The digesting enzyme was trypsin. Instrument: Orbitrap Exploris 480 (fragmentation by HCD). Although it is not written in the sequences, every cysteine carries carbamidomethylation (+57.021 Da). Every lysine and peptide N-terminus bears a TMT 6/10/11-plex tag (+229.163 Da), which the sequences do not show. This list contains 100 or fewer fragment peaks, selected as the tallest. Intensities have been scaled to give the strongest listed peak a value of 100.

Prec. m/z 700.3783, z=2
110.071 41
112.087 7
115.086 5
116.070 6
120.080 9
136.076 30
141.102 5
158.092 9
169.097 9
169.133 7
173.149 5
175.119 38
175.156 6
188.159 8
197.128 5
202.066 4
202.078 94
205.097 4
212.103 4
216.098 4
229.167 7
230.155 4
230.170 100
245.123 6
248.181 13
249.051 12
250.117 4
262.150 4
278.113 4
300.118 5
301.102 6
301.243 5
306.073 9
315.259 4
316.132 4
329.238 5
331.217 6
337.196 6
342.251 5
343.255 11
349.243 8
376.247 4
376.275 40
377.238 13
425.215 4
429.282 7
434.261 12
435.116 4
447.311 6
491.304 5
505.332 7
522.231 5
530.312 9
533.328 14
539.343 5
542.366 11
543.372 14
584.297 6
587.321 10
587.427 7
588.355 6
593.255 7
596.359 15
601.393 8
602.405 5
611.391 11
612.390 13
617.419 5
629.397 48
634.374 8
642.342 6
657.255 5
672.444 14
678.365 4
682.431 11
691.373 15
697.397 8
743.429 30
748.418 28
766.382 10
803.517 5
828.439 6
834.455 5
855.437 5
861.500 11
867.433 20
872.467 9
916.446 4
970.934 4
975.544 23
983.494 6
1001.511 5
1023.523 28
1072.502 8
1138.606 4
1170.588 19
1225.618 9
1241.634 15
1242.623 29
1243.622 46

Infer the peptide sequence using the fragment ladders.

Converting the precursor at m/z 700.3783 (2+) to neutral mass gives 1398.742 Da.

y ions read from the C-terminal end; the starting point is water plus a proton (19.018):
y1 175.119: +156.101 = R
y2 262.150: +87.031 = S
y3 425.215: +163.065 = Y
y ion 766.382: +341.167 = an unread stretch
y ion 867.433: +101.051 = T
y ion 1023.523: +156.090 = a gap consistent with R, or G + V
How far from the last y ion to MH+? 376.23 = F with the terminal +229.16

b fragments, read from the N-terminus, starting with one proton (1.007):
b1 377.238: +376.231 = F with the terminal +229.16
b2 434.261: +57.023 = G
b3 533.328: +99.067 = V
b4 634.374: +101.046 = T
b ion 748.418: +114.044 = a gap consistent with N, or G + G
b ion 861.500: +113.082 = L/I
b ion 975.544: +114.044 = N
b ion 1138.606: +163.062 = Y
Gap between the last b ion and the whole peptide (MH+, less water): 243.13 = a gap consistent with R + S

What the steps support is FGVT<114.044>LNYSR; they leave the rest open. Any L could be I.

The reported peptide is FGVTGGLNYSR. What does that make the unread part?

The gap of 114.044 is GG, calculated 114.043.
Its calculated mass is 1398.746 Da, and the precursor gives 1398.742.

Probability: 99%
Matched peaks:
R-NH3 immonium: 112.09
F immonium: 120.08
Y immonium: 136.08
y_1-NH3: 158.09
y_1: 175.12
internal TGG: 216.10
tag ion: 230.17
y_2-NH3: 245.12
y_2: 262.15
a_1: 349.24
b_1: 377.24
y_3: 425.22
b_2: 434.26
a_3: 505.33
y_4-NH3: 522.23
b_3: 533.33
b_4: 634.37
precursor-H2O^2+: 691.37
b_6: 748.42
y_7: 766.38
b_7: 861.50
y_8: 867.43
b_8: 975.54
y_10: 1023.52
b_9: 1138.61